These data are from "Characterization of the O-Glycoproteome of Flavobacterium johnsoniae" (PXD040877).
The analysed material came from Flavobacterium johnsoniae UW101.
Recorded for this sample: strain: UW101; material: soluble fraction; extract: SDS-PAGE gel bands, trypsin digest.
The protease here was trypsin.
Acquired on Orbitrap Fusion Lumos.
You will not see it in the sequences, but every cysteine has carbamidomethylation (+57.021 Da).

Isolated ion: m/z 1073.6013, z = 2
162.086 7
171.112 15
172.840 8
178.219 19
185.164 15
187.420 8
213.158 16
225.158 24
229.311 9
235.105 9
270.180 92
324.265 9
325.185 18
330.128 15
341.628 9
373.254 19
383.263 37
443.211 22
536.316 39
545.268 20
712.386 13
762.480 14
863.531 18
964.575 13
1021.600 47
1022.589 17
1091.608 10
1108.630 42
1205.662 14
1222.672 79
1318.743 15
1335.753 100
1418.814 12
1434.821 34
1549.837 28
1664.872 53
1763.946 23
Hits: {"GLVLVDDVLNSGTTLIYAVR[Dimethyl]": "strong, 85%"}
Theoretical neutral mass: 2145.2045 Da
Precursor error: -7.7 ppm
Share of listed intensity explained: 82%
From protein: Phosphoribosyltransferase (Fjoh_0052, A5FNY1)
Species: Flavobacterium johnsoniae
Precursor neutral mass: 2145.188 Da
Order taken from the database: G1-L2, A18-R20
Interpreted peaks: 1335.753 is y12, 270.180 is b3, 1222.672 is y11, 1664.872 is y15, 1021.600 is y9, 1108.630 is y10, 536.316 is y4, 383.263 is b4, 1434.821 is y13, 1549.837 is y14, 1763.946 is y16, 443.211 is int(LVDD), 373.254 is y3, 863.531 is y7, 213.158 is int(LV), 171.112 is b2, 185.164 is int(LV-CO), 330.128 is int(VDD), 1318.743 is y12-NH3, 762.480 is y6, 712.386 is b7, 964.575 is y8, 1091.608 is y10-NH3, 235.105 is int(YA)